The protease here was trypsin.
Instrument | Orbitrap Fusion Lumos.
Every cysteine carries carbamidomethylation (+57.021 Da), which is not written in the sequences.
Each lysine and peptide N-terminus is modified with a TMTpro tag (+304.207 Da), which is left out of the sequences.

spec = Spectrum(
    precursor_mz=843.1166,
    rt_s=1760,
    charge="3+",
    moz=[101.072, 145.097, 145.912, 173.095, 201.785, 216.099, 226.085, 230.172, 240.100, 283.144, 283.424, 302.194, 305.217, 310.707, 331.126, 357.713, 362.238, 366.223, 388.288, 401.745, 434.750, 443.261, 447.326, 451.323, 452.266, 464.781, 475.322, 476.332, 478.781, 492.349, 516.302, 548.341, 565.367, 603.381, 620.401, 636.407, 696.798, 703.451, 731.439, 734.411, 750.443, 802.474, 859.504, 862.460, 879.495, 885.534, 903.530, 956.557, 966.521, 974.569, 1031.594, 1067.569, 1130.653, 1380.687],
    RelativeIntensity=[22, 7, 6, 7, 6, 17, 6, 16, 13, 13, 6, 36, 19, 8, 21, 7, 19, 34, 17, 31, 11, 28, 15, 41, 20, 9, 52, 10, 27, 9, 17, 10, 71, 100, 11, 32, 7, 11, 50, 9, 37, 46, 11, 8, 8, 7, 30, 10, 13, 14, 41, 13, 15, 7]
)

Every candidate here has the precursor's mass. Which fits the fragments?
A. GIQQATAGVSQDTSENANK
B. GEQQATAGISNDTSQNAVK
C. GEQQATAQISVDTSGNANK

GIQQATAGVSQDTSENANK, labeled A. Totals of matched b and y ions: 16 for A, 2 for B and 5 for C.

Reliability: 99%
Assignments: 101.072: Q immonium, 145.097: int. AT-CO, 173.095: int. AT, 216.099: int. SQ, 305.217: intact tag, 331.126: int. SQD, 362.238: b1, 447.326: a2, 451.323: y1, 475.322: b2, 548.341: y2-NH3, 565.367: y2, 603.381: b3, 636.407: y3, 703.451: a4, 731.439: b4, 750.443: y4, 802.474: b5, 862.460: y5-NH3, 879.495: y5, 903.530: b6, 956.557: b7-H2O, 966.521: y6, 974.569: b7, 1031.594: b8, 1067.569: y7, 1130.653: b9